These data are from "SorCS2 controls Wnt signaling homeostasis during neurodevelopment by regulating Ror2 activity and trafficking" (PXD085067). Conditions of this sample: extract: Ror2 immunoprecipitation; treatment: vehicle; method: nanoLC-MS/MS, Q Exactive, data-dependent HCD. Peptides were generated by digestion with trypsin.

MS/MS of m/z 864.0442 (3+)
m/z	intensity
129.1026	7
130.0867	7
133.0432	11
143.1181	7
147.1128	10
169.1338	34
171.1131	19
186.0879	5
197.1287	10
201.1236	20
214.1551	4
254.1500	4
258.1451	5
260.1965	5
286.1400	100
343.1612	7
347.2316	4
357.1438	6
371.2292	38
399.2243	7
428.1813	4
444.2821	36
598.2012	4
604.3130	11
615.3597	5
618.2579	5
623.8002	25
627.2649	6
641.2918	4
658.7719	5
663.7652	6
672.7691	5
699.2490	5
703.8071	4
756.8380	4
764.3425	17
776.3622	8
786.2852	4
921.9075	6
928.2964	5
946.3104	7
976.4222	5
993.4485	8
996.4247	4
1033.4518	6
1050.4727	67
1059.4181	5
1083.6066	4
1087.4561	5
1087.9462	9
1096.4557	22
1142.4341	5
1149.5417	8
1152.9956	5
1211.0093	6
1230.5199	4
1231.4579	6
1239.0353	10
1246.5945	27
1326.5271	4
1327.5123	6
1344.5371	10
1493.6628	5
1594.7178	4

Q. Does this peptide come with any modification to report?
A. Yes, record carbamidomethylation on C6, carbamidomethylation on C12, carbamidomethylation on C18 and carbamidomethylation on C19.

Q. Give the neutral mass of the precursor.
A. Mass (neutral) 2589.111 Da, computed as (m/z − 1.00728) × 3.

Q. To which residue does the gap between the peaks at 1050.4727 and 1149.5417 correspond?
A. The spacing comes out at 99.0690. That corresponds to valine (V), residue mass 99.0684.

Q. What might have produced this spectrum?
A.
  IGDIGC[+57.0215]DQHTSC[+57.0215]PVGQTC[+57.0215]C[+57.0215]PSLK 99%

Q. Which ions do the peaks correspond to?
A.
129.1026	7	y1-H2O
130.0867	7	y1-NH3
133.0432	11	immonium C(cam)
143.1181	7	a2
147.1128	10	y1
169.1338	34	internal-PV-CO
171.1131	19	b2
186.0879	5	internal-GQ
197.1287	10	internal-PV
201.1236	20	internal-SL
214.1551	4	unknown
254.1500	4	internal-PVG
258.1451	5	a3
260.1965	5	y2
286.1400	100	b3
343.1612	7	internal-GDIG
347.2316	4	y3
357.1438	6	unknown
371.2292	38	a4
399.2243	7	b4
428.1813	4	unknown
444.2821	36	y4
598.2012	4	unknown
604.3130	11	y5
615.3597	5	unknown
618.2579	5	unknown
623.8002	25	y11(2+)
627.2649	6	unknown
641.2918	4	unknown
658.7719	5	unknown
663.7652	6	b12-H2O(2+)
672.7691	5	b12(2+)
699.2490	5	unknown
703.8071	4	unknown
756.8380	4	unknown
764.3425	17	y6
776.3622	8	unknown
786.2852	4	unknown
921.9075	6	y16-NH3(2+)
928.2964	5	unknown
946.3104	7	unknown
976.4222	5	y8-NH3
993.4485	8	y8
996.4247	4	b9
1033.4518	6	y9-NH3
1050.4727	67	y9
1059.4181	5	unknown
1083.6066	4	unknown
1087.4561	5	y19-H2O(2+)
1087.9462	9	y19-NH3(2+)
1096.4557	22	y19(2+)
1142.4341	5	unknown
1149.5417	8	y10
1152.9956	5	y20(2+)
1211.0093	6	unknown
1230.5199	4	unknown
1231.4579	6	unknown
1239.0353	10	unknown
1246.5945	27	y11
1326.5271	4	b12-H2O
1327.5123	6	b12-NH3
1344.5371	10	b12
1493.6628	5	y13
1594.7178	4	y14

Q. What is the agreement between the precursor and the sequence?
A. The expected m/z is 864.0433, making the error +1.1 ppm.